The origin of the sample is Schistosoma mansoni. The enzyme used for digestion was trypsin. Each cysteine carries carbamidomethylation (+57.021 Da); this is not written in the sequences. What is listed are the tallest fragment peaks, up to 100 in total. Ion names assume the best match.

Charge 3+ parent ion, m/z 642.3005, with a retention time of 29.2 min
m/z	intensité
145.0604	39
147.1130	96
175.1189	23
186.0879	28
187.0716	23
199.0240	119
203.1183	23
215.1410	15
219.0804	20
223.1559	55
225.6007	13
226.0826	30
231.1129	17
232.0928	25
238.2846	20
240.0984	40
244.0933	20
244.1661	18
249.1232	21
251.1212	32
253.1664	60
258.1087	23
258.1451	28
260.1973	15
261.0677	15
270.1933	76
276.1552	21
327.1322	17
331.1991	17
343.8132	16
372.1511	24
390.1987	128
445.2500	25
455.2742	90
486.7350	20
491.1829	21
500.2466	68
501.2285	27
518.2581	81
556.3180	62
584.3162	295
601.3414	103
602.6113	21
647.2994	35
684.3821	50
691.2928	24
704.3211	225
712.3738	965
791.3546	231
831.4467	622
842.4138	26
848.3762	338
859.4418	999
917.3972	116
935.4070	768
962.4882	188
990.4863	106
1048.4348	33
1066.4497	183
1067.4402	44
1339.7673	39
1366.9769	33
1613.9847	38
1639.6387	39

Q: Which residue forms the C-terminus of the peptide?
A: K, lysine.

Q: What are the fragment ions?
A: 147.1130 (y1 +K), 276.1552 (y2 +E), 390.1987 (y3 +N), 518.2581 (y4 +Q), 647.2994 (y5 +E), 704.3211 (y6 +G), 791.3546 (y7 +S), 848.3762 (y8 +G), 935.4070 (y9 +S), 1066.4497 (y10 +M), 270.1933 (b2 +LR), 455.2742 (b4 +AN), 584.3162 (b5 +E), 712.3738 (b6 +Q), 859.4418 (b7 +F), 990.4863 (b8 +M), 258.1451 (y2-H2O), 500.2466 (y4-H2O), 501.2285 (y4-NH3), 251.1212 (y4-NH3^2), 917.3972 (y9-H2O), 1048.4348 (y10-H2O), 253.1664 (b2-NH3), 842.4138 (b7-NH3), 556.3180 (a5), 684.3821 (a6), 831.4467 (a7), 962.4882 (a8), 145.0604 (internal-SG), 186.0879 (internal-AN), 187.0716 (internal-GE), 219.0804 (internal-MS), 226.0826 (internal-NE-H2O), 232.0928 (internal-SGS), 240.0984 (internal-EQ-H2O), 244.0933 (internal-NE), 258.1087 (internal-EQ), 372.1511 (internal-NEQ)

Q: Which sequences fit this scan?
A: LRANEQFMSGSGEQNEK 99%

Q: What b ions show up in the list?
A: b2, b4, b5, b6, b7 and b8.

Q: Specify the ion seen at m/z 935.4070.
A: What appears at m/z 935.4070 is y9, namely the last 9 residues (SGSGEQNEK), charge 1+.